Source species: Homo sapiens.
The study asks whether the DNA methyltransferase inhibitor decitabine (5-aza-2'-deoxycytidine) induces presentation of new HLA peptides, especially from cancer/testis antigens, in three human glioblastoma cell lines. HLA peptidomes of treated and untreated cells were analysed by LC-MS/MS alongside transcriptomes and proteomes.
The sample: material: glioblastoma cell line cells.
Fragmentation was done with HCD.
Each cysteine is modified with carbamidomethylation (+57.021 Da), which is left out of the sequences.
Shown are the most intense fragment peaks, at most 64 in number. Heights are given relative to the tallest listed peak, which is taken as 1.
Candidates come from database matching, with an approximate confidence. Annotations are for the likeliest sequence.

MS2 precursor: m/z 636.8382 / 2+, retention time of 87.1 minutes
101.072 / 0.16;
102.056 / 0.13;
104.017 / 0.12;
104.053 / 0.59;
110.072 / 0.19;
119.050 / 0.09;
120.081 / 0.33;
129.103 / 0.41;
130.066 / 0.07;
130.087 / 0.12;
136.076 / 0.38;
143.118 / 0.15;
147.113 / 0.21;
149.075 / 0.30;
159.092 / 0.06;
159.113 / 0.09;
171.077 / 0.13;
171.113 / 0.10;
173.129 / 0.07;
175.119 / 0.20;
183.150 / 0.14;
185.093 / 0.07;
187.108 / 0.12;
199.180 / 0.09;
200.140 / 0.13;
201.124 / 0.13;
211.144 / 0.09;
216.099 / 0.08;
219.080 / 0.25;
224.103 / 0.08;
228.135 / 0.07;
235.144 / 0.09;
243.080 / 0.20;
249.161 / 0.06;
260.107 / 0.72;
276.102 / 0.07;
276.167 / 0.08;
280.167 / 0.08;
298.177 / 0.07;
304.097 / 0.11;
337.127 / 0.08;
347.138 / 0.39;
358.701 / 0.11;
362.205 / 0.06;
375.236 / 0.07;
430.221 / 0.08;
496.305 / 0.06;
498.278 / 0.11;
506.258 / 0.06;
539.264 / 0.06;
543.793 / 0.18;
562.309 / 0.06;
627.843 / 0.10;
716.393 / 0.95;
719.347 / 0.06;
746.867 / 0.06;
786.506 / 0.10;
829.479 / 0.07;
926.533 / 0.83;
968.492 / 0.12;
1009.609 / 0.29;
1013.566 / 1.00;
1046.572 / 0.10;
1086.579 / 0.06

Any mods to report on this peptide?
Nope.

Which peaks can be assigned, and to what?
imm(Q)	101.072
imm(E)	102.056
imm(M)	104.053
y1	175.119
internal-PI-28	183.150
internal-SP	185.093
internal-PI	211.144
internal-QS	216.099
b2-17	243.080
b2	260.107
y2	276.167
internal-SPI-18	280.167
internal-SPI	298.177
b3	347.138
y6^2	358.701
y9-18^2	498.278
y4	506.258
b5-18	539.264
y10-18^2	562.309
y6	716.393
y7	829.479
y8	926.533
y9	1013.566

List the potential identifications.
MQSPIPLTETR (prob. 99%)

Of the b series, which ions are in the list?
b2 and b3.

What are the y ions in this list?
y1, y2, y4, y6, y7, y8 and y9.

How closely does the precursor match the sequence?
The theoretical m/z is 636.8345, which gives an error of +5.9 ppm.

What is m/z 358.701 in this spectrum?
The peak at m/z 358.701 comes from y6^2, that is, the last 6 residues (PLTETR), charge 2+.